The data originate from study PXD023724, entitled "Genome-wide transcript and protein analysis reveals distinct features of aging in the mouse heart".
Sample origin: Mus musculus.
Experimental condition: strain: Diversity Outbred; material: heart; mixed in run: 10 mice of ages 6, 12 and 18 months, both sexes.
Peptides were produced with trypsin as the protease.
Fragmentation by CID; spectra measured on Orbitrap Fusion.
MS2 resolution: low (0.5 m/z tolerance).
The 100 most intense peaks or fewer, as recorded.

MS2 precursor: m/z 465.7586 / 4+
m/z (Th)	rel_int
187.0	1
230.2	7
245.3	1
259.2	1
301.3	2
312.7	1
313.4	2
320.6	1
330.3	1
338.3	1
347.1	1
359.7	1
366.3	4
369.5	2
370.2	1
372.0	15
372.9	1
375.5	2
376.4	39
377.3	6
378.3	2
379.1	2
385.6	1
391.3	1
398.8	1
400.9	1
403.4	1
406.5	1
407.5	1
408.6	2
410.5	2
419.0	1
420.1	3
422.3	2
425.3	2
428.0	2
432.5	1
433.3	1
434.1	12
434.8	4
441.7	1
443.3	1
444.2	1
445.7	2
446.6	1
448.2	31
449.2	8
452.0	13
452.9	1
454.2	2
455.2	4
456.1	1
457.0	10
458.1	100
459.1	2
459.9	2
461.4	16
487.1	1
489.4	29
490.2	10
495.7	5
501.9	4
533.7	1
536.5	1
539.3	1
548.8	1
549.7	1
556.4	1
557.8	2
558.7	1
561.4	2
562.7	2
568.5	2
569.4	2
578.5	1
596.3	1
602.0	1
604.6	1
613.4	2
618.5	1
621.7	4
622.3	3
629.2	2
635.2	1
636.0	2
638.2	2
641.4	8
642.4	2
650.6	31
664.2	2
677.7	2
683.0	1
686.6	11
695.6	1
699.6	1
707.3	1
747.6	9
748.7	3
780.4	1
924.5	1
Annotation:
376.4: y1 +K(tmt)
489.4: y2 +I
650.6: y10^2
448.2: b2 +(tmt)-AF
747.6: b5 +LGE
686.6: b11^2
641.4: y10-H2O^2
461.4: p-H2O^4
377.3: y1 isotope
449.2: b2 isotope
490.2: y2 isotope
748.7: b5 isotope
Best candidate: (tmt)-AFLGESISALDIK(tmt) with a calcium ion in place of two protons (+37.947 Da); the site is not settled
P(correct): 90%
Other candidates: none
From protein: Collagen alpha-6(VI) chain (Col6a6, Q8C6K9)
Protein positions: 249-261
Observed mass: 1859.005 Da